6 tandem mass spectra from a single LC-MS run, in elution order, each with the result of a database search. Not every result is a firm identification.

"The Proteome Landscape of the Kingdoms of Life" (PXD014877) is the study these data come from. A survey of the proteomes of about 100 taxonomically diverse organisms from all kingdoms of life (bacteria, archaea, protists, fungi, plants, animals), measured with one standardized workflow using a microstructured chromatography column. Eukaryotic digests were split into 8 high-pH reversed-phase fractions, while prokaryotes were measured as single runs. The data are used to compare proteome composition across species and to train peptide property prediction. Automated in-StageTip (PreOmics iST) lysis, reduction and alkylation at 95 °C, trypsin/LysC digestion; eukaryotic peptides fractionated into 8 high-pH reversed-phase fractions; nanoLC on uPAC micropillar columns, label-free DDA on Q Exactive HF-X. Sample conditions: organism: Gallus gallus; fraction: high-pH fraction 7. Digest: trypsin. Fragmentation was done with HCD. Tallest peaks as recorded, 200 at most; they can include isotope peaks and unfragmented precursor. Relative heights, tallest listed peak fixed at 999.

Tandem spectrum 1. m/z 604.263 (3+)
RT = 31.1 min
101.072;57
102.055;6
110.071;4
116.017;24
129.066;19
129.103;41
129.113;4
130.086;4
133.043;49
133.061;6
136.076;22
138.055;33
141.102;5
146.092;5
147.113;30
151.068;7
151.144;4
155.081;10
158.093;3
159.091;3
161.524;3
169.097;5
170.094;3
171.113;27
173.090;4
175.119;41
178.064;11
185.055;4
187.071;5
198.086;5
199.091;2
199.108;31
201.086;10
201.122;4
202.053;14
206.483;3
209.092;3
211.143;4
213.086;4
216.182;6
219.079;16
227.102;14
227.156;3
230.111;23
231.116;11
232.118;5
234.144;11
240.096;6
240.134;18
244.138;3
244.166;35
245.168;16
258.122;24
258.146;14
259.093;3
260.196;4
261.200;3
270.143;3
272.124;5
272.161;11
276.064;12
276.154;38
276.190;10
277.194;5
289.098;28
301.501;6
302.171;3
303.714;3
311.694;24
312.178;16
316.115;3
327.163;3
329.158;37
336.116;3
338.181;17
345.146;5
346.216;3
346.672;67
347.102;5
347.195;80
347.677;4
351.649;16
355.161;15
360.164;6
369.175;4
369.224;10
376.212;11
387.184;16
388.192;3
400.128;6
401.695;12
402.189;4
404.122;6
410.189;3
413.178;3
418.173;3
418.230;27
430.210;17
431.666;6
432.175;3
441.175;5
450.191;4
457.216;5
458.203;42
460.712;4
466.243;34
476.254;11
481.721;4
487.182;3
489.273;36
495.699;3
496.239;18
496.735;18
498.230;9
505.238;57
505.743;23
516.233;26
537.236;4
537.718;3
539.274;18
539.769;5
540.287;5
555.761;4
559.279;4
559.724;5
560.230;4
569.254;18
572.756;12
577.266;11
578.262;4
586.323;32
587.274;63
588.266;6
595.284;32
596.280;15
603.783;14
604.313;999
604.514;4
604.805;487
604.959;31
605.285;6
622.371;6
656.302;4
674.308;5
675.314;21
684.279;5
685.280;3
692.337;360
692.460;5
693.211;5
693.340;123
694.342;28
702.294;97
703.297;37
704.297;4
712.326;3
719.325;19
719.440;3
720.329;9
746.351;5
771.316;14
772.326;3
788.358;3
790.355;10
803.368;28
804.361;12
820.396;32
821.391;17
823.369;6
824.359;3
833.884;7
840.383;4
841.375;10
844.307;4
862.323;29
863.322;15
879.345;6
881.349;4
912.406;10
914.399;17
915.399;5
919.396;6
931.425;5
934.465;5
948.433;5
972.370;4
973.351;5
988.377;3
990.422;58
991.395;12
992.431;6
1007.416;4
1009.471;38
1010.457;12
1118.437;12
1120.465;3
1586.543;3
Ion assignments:
ion	m/z
y1	175.119
y2	338.181
y3	466.243
y4	595.284
y5	692.337
y5^2	346.672
y6	820.396
b2	258.146
b3	387.184
b4	516.233
b5	587.274
b6	702.294
b6^2	351.649
b7	862.323
b7^2	431.666
b8^2	495.699
b9	1118.437
b9^2	559.724
y1-17	158.093
y4-18	577.266
y4-17	578.262
y5-17	675.314
y6-17	803.368
y6-18^2	401.695
y6-17^2	402.189
y7-17	931.425
b2-18	240.134
b3-18	369.175
b5-18	569.254
b6-18	684.279
b7-18	844.307
b8-18	972.370
b8-17	973.351
b8-17^2	487.182
internal AD	187.071
internal PE-28	199.108
internal EA	201.086
internal PE-18	209.092
internal PE	227.102
internal EE	259.093
internal DC(cam)	276.064
internal C(cam)Q	289.098
internal EAD	316.115
internal ADC(cam)	347.102
internal QPE	355.161
internal DC(cam)Q	404.122
Imm-Q	101.072
Imm-E	102.055
Imm-R	129.113
Imm-C(cam)	133.043
Imm-Y	136.076
b9^2 iso1	560.230
b6-18 iso1	685.280
y5 iso1	693.340
y5 iso2	694.342
b6 iso1	703.297
b6 iso2	704.297
b7 iso1	863.322
Best candidate: KEEEADC(cam)QQPEQYR as its M+1 isotope, probability 99%

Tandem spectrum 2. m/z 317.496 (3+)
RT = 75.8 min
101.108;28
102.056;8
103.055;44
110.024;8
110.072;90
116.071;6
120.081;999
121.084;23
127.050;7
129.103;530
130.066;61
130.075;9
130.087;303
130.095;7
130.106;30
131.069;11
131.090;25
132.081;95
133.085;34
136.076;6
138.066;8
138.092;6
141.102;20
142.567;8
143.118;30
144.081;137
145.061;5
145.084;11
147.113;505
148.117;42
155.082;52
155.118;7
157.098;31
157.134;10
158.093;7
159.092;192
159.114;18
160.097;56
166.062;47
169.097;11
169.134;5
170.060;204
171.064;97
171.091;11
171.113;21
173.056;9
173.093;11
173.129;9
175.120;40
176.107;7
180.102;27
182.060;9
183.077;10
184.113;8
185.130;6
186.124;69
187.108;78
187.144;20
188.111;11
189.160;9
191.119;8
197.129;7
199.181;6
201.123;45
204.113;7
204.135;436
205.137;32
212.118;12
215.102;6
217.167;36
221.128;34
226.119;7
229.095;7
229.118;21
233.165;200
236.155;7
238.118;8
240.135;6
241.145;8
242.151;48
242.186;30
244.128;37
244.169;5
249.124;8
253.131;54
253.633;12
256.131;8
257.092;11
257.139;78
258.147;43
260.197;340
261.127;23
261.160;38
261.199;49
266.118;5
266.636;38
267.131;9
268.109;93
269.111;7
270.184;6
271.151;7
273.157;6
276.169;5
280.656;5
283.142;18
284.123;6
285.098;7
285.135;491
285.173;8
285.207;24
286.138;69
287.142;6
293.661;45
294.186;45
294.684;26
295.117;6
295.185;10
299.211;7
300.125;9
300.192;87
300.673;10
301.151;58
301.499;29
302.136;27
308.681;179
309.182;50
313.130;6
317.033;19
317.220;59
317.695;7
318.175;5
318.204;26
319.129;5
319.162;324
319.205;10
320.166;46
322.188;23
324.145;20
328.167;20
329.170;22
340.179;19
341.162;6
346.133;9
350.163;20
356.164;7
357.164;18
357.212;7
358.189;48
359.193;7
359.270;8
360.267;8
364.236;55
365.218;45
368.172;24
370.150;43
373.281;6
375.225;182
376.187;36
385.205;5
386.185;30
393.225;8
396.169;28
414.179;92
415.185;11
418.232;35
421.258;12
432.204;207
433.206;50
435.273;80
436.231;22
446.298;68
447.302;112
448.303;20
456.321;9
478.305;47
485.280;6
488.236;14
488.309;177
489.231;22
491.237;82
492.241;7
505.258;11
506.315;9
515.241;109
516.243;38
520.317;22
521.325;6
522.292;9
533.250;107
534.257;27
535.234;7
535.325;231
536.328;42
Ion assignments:
ion	m/z
y1	204.135
y2	319.162
y3	418.232
y4	505.258
y4^2	253.131
b2	258.147
b3^2	173.093
b5	533.250
b5^2	267.131
y1-18	186.124
y1-17	187.108
y2-18	301.151
y2-17	302.136
y4-17	488.236
y4-18^2	244.128
b2-18	240.135
b4-17^2	215.102
b5-18	515.241
a1	101.108
Imm-E	102.056
y1-17 iso1	188.111
y1 iso1	205.137
y4^2 iso1	253.633
y2 iso1	320.166
b5-18 iso1	516.243
b5 iso1	534.257
Best candidate: KESTSVDK(cam), probability 70%; KESTSVD(cam)K, probability 5%

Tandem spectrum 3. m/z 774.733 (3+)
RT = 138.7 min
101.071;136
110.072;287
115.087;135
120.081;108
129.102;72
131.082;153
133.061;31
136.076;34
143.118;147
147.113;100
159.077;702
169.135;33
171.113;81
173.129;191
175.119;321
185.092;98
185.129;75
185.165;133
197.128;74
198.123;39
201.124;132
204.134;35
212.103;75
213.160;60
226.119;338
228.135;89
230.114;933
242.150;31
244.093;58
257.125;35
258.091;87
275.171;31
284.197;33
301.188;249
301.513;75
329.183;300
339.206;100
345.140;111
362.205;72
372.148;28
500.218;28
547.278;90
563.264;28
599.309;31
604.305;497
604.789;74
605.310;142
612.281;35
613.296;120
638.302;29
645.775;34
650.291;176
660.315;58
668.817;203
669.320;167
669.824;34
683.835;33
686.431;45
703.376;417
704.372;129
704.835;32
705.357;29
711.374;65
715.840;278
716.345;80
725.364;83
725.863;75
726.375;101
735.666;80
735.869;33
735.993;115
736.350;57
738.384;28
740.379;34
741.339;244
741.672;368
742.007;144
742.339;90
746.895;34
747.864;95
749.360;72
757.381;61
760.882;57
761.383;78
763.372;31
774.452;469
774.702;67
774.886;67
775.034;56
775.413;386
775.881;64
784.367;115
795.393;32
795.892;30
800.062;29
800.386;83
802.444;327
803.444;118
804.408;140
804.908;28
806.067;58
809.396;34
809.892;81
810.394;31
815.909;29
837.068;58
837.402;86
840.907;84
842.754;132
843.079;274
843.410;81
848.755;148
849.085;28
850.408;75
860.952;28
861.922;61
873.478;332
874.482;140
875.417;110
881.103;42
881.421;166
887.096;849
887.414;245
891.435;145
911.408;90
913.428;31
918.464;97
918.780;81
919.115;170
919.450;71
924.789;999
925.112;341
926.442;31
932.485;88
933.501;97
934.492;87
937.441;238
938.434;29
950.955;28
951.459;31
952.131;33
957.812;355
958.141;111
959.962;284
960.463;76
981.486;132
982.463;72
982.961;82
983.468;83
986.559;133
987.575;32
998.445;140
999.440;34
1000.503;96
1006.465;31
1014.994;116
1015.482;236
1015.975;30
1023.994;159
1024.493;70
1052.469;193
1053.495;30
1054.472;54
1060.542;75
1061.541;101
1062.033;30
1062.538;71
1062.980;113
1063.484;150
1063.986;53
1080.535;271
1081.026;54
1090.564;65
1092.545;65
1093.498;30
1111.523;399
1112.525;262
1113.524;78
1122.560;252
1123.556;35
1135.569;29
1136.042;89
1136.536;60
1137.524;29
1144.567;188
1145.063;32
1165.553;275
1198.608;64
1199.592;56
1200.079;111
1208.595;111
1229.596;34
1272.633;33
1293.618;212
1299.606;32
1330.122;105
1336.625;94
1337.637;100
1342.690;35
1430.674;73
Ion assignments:
ion	m/z
y1	147.113
y2	204.134
y3	275.171
y4	362.205
y6	547.278
y7	604.305
y8	703.376
y9	802.444
y10	873.478
y11	986.559
y21^2	1061.541
b2	201.124
b9	998.445
b10	1111.523
b11^2	604.789
b12	1336.625
b12^2	668.817
b13^2	725.364
b14^2	760.882
y1-18	129.102
b10-18	1093.498
b12-17^2	660.315
a2	173.129
internal IAV	284.197
internal LPQ	339.206
Imm-Q	101.071
Imm-H	110.072
y7 iso1	605.310
b12^2 iso1	669.320
b12^2 iso2	669.824
b13^2 iso1	725.863
b14^2 iso1	761.383
y9 iso1	803.444
y10 iso1	874.482
b9 iso1	999.440
b10 iso1	1112.525
b10 iso2	1113.524
b12 iso1	1337.637
Best candidate: SIGQSC(cam)HLDLPQIAVVGGQSAGK, probability 98%

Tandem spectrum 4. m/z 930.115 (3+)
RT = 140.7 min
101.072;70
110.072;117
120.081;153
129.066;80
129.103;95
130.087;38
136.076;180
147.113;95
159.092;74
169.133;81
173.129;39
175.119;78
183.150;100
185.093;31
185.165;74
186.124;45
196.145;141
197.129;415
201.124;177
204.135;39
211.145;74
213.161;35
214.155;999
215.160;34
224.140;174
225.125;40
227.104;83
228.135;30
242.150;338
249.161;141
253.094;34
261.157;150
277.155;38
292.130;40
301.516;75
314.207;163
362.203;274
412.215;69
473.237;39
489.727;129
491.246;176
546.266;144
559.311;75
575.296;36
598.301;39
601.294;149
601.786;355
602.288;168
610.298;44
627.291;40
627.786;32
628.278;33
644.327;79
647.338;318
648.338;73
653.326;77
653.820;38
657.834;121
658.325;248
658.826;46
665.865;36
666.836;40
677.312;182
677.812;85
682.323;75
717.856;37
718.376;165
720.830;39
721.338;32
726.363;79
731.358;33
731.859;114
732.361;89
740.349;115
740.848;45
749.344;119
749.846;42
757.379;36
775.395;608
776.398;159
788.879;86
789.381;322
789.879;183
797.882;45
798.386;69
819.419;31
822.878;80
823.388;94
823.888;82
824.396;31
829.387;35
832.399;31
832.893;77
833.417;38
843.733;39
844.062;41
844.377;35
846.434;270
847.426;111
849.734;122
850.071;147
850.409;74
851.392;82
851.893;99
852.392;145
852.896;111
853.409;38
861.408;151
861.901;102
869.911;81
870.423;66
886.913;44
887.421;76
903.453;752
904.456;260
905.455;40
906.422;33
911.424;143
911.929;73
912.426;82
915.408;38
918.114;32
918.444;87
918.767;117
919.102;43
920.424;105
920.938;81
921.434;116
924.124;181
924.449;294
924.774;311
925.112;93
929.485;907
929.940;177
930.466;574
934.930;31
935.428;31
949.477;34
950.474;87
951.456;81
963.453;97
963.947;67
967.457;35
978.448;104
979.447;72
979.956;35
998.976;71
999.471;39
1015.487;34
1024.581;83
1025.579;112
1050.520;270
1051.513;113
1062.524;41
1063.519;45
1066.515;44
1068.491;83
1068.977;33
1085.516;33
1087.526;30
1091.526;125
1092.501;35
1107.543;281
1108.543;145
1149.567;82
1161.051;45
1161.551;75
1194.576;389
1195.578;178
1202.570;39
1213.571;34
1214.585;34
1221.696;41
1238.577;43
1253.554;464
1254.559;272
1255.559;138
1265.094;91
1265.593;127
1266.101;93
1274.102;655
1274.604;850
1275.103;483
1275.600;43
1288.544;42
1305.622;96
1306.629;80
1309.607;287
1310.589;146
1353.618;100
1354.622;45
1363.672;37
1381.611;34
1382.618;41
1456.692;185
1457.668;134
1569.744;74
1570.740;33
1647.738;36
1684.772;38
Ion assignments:
ion	m/z
y1	147.113
y2	204.135
y3	261.157
y4	362.203
y5	491.246
y7	647.338
y8	718.376
y9	775.395
y10	846.434
y11	903.453
y12	1050.520
y13	1107.543
y14	1194.576
y15	1309.607
y17	1569.744
y18	1684.772
y19^2	911.424
y21^2	1068.491
y22^2	1161.051
y24^2	1274.102
y24^3	849.734
b2	242.150
b9^2	610.298
b10^2	666.836
b12^2	797.882
b14^2	869.911
y1-18	129.103
y1-17	130.087
y2-18	186.124
y5-18	473.237
y9-18	757.379
y24-18^2	1265.094
b2-18	224.140
b2-17	225.125
b7-17	950.474
b8-17	1087.526
b9-17	1202.570
b9-18^2	601.294
b9-17^2	601.786
b10-18^2	657.834
b10-17^2	658.325
b11-17^2	731.859
b12-18^2	788.879
b12-17^2	789.381
b13-18^2	832.399
b13-17^2	832.893
b14-17^2	861.408
b15-17^2	934.930
b16-17^2	963.453
b17-17^2	998.976
a1	101.072
a2	214.155
parent-18^3	924.124
internal GA	129.066
internal LP-28	183.150
internal LP	211.145
internal PE	227.104
internal AGV	228.135
internal HD	253.094
internal SGF	292.130
internal PEK(cam)W	598.301
Imm-H	110.072
Imm-F	120.081
Imm-W	159.092
a2 iso1	215.160
b9-17^2 iso1	602.288
y7 iso1	648.338
b10-17^2 iso1	658.826
b11-17^2 iso1	732.361
y9 iso1	776.398
b12-17^2 iso1	789.879
b12^2 iso1	798.386
y24^3 iso1	850.071
y24^3 iso2	850.409
y11 iso1	904.456
y11 iso2	905.455
y19^2 iso1	911.929
y19^2 iso2	912.426
b15-17^2 iso1	935.428
b16-17^2 iso1	963.947
b17-17^2 iso1	999.471
y13 iso1	1108.543
y22^2 iso1	1161.551
y14 iso1	1195.578
y24-18^2 iso1	1265.593
y24-18^2 iso2	1266.101
y24^2 iso1	1274.604
y24^2 iso2	1275.103
y24^2 iso3	1275.600
y17 iso1	1570.740
Best candidate: QLPEK(cam)WQHDLFDSGFGAGAGVETGGK, probability 85%

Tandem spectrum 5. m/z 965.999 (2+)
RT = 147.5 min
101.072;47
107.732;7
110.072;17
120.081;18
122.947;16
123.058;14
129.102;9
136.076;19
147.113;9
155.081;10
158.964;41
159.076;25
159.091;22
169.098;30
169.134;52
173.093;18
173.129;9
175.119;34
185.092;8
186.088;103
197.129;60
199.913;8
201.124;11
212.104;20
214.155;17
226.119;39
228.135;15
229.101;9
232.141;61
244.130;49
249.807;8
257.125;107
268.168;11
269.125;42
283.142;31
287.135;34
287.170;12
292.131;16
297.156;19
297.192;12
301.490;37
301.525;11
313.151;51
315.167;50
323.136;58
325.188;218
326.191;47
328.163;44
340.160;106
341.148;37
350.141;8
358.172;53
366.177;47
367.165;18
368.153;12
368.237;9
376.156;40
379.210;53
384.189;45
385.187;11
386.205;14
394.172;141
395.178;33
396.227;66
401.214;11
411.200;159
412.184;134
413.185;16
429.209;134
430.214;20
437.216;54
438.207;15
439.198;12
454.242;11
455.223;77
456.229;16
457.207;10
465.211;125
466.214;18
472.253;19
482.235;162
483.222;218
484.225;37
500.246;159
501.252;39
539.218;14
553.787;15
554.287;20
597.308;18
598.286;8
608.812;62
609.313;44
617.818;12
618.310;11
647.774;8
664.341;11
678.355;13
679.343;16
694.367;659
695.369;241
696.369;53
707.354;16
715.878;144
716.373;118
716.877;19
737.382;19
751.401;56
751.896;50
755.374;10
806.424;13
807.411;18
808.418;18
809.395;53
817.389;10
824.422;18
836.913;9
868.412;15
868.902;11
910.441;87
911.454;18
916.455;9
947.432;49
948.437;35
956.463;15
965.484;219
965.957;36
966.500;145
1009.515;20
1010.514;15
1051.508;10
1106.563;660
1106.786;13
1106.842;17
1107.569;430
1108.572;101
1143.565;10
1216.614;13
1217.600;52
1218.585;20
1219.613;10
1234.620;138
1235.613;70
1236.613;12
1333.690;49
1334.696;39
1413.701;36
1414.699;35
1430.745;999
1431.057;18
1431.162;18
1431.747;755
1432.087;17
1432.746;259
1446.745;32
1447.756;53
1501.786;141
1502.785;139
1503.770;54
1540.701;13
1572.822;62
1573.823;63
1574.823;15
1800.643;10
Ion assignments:
ion	m/z
y1	175.119
y2	232.141
y3	379.210
y6	694.367
y7	809.395
y8	910.441
y9	1009.515
y10	1106.563
y10^2	553.787
y11	1234.620
y11^2	617.818
y13	1430.745
y13^2	715.878
y14	1501.786
y14^2	751.401
y15	1572.822
b2	186.088
b3	257.125
b4	358.172
b5	429.209
b6	500.246
b7	597.308
b9	824.422
b14	1333.690
y11-18	1216.614
y11-17	1217.600
y11-18^2	608.812
y13-17	1413.701
y13-17^2	707.354
b4-18	340.160
b4-17	341.148
b5-18	411.200
b5-17	412.184
b6-18	482.235
b6-17	483.222
b8-18	678.355
b8-17	679.343
b9-18	806.424
b9-17	807.411
b13-17	1219.613
a5	401.214
a6	472.253
internal AT-18	155.081
internal AP	169.098
internal PV-28	169.134
internal AT	173.093
internal VT-28	173.129
internal PV	197.129
internal VT	201.124
internal QP	226.119
internal VQ	228.135
internal ATA	244.130
internal APV	268.168
internal NAT-18	269.125
internal NAT	287.135
internal ATAA	315.167
internal PVQ	325.188
internal APVQ	396.227
Imm-Q	101.072
Imm-F	120.081
internal PVQ iso1	326.191
b5-17 iso1	413.185
b5 iso1	430.214
b6-17 iso1	484.225
b6 iso1	501.252
y10^2 iso1	554.287
y11-18^2 iso1	609.313
y6 iso1	695.369
y6 iso2	696.369
b9-17 iso1	808.418
y9 iso1	1010.514
y10 iso1	1107.569
y10 iso2	1108.572
y11 iso1	1235.613
y11 iso2	1236.613
b14 iso1	1334.696
y13-17 iso1	1414.699
y13 iso1	1431.747
y13 iso2	1432.746
y14 iso1	1502.785
y15 iso1	1573.823
y15 iso2	1574.823
Best candidate: ANATAAPVQPVTDPFAFGR as its M+1 isotope, probability 99%

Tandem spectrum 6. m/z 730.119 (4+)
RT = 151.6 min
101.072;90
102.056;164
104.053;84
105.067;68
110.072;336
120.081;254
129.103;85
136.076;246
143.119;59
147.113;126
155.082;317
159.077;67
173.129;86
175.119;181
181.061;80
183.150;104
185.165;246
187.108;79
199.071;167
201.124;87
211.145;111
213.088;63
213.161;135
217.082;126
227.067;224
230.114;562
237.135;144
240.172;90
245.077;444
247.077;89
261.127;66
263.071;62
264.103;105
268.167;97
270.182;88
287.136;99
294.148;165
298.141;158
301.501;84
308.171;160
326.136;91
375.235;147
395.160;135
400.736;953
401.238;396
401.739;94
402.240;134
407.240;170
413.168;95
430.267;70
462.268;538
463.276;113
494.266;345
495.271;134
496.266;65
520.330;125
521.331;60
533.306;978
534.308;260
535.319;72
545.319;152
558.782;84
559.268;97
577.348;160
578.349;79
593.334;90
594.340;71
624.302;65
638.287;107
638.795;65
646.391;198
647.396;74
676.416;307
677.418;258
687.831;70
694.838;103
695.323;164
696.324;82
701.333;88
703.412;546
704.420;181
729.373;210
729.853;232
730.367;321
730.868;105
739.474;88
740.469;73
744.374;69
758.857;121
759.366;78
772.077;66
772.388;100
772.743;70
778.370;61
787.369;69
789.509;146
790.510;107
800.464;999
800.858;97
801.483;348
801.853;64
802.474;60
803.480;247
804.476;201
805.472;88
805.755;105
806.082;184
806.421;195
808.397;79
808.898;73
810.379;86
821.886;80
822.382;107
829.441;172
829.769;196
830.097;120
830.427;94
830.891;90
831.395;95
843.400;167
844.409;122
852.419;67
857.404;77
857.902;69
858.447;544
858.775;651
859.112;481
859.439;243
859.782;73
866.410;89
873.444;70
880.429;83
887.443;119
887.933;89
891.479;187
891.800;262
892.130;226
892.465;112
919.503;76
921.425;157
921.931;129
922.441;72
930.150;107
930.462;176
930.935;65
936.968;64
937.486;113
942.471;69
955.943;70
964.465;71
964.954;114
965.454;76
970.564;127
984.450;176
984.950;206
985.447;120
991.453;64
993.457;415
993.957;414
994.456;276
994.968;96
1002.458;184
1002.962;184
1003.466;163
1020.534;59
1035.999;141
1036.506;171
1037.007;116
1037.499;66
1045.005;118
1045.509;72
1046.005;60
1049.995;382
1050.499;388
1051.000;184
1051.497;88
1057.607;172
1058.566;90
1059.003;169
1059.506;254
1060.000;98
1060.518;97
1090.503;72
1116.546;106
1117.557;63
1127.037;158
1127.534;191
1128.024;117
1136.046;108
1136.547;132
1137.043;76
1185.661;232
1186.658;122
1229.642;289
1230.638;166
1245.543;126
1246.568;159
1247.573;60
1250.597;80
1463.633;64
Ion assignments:
ion	m/z
y1	175.119
y3	375.235
y4	462.268
y5	533.306
y6	646.391
y7	703.412
y8	800.464
y8^2	400.736
y10	970.564
y11	1057.607
y12	1185.661
y12^2	593.334
y21^3	772.077
y22^3	805.755
y23^3	829.441
y24^3	858.447
b2	245.077
b15^2	866.410
b18^2	1002.458
b19^2	1059.003
b21^2	1136.046
b2-18	227.067
b3-18	326.136
b4-18	413.168
b14-18^2	800.858
b15-18^2	857.404
b16-18^2	921.425
b17-18^2	964.954
b18-18^2	993.457
b19-18^2	1049.995
b21-18^2	1127.037
a1	102.056
a2	217.082
internal PG	155.082
internal SA	159.077
internal SI-28	173.129
internal LP-28	183.150
internal VS	187.108
internal SI	201.124
internal LP	211.145
internal ATG	230.114
internal GLP	268.167
Imm-Q	101.072
Imm-H	110.072
Imm-F	120.081
Imm-Y	136.076
y8^2 iso1	401.238
y8^2 iso2	401.739
y5 iso1	534.308
y6 iso1	647.396
y7 iso1	704.420
y22^3 iso1	806.082
y22^3 iso2	806.421
y23^3 iso1	829.769
y23^3 iso2	830.097
y23^3 iso3	830.427
b15-18^2 iso1	857.902
y24^3 iso1	858.775
y24^3 iso2	859.112
y24^3 iso3	859.439
b16-18^2 iso1	921.931
b16-18^2 iso2	922.441
b17-18^2 iso1	965.454
b18-18^2 iso1	993.957
b18-18^2 iso2	994.456
b18^2 iso1	1002.962
b18^2 iso2	1003.466
b19-18^2 iso1	1050.499
b19-18^2 iso2	1051.000
b19-18^2 iso3	1051.497
b19^2 iso1	1059.506
b19^2 iso2	1060.000
b21-18^2 iso1	1127.534
b21^2 iso1	1136.547
b21^2 iso2	1137.043
y12 iso1	1186.658
Best candidate: EDVSATGYREPEFHLQSGLPGIASSIR as its M+1 isotope, probability 99%